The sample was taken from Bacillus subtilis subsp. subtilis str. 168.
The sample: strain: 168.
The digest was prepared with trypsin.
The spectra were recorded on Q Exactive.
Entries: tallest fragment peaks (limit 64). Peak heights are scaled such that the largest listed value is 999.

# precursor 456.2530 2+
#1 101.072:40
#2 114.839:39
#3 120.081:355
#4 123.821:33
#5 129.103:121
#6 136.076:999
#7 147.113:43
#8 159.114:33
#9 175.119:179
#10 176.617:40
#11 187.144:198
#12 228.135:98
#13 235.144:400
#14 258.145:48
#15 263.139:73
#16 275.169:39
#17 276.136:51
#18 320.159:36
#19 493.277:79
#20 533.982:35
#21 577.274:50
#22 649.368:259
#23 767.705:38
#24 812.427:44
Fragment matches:
147.113 y1 +K
275.169 y2 +Q
493.277 y4 +AF
649.368 y6 +GV
812.427 y7 +Y
263.139 b2 +VY
320.159 b3 +G
129.103 y1-18
258.145 y2-17
235.144 a2
228.135 int GVA
276.136 int FQ
101.072 imm Q
120.081 imm F
136.076 imm Y
Candidates, best first:
- VYGVAFQK (0.99)
Mods: none
Molecular formula: C44H66N10O11
Calculated mass: 910.4913 Da
Share of listed intensity explained: 81%
Bonds covered: 6 of 7
Protein: Threonine--tRNA ligase 2 (thrZ, P18256)
Residues: 220-227
Measured neutral mass: 910.491 Da
Order not fixed by the main ion series: A5-F6